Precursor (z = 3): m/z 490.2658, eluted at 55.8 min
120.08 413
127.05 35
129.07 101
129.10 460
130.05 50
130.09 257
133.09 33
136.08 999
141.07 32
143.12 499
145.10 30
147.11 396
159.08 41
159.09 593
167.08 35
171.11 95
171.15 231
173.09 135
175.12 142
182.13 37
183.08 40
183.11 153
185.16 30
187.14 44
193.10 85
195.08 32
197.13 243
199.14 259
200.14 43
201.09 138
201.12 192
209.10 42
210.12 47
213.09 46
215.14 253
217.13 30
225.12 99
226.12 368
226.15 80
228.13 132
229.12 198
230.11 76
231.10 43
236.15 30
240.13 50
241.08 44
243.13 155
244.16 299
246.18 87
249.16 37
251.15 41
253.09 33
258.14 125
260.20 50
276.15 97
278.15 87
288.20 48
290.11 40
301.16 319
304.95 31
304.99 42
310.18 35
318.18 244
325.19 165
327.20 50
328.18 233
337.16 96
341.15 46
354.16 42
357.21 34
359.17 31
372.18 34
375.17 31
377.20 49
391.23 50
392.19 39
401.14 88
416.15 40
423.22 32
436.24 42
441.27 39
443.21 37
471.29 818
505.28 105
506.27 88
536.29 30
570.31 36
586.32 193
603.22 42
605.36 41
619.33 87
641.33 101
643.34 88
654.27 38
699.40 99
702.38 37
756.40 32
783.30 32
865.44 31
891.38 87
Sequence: VVEIEAEIDPQVK
Certainty: 0.99
Mods: none; Calculated mass: 1467.7821 Da; Mass error: -4.4 ppm; Backbone bonds with an ion: 9 of 12; Species: Mus musculus; Order not shown by the fragments: A6-E7, P10-Q11
Fragment annotation:
471.29,y4
129.10,y1-H2O
147.11,y1
199.14,b2
130.09,y1-NH3
328.18,b3
171.15,a2
586.32,y5
325.19,internal PQV
699.40,y6
246.18,y2
341.15,internal DPQ
441.27,b4
443.21,internal EIEA
570.31,b5
310.18,b3-H2O
357.21,y3-NH3
236.15,y4 2+

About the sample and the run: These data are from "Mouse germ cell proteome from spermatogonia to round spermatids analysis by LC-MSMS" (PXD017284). The material is from Mus musculus. Sample details: material: male germ cells; time: round spermatids; fraction: fraction 1. Enzyme: trypsin. Acquisition: HCD on Q Exactive HF.